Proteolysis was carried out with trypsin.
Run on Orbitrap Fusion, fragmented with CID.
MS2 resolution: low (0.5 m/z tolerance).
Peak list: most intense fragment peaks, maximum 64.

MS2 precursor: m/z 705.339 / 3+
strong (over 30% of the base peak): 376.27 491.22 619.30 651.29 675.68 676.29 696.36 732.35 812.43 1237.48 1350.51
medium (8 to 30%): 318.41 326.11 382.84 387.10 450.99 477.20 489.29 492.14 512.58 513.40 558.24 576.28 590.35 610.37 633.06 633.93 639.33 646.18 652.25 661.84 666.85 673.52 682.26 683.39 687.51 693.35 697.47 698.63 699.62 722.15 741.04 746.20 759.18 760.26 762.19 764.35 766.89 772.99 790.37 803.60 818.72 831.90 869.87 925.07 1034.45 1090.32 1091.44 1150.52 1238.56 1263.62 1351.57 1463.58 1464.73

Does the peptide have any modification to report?
Yes. Modification entry: carbamidomethylation on C5, carbamidomethylation on C15 and a TMT 6/10/11-plex tag on K17.

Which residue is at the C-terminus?
That is lysine (K).

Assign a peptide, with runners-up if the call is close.
NSGSC[Carbamidomethyl]LGGDEIFLLC[Carbamidomethyl]DK[TMT6plex] 99%

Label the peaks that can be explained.
376.27 → y1
491.22 → y2
651.29 → y3
326.11 → y3(2+)
764.35 → y4
382.84 → y4(2+)
633.93 → y8(2+)
489.29 → b10(2+)
1090.32 → b11
1237.48 → b12
1350.51 → b13
675.68 → b13(2+)
1463.58 → b14
732.35 → b14(2+)
812.43 → b15(2+)
869.87 → b16(2+)
610.37 → b12-H2O(2+)
666.85 → b13-H2O(2+)
619.30 → b12(2+) or b6
492.14 → y2 isotope
652.25 → y3 isotope
1091.44 → b11 isotope
1238.56 → b12 isotope
1351.57 → b13 isotope
1464.73 → b14 isotope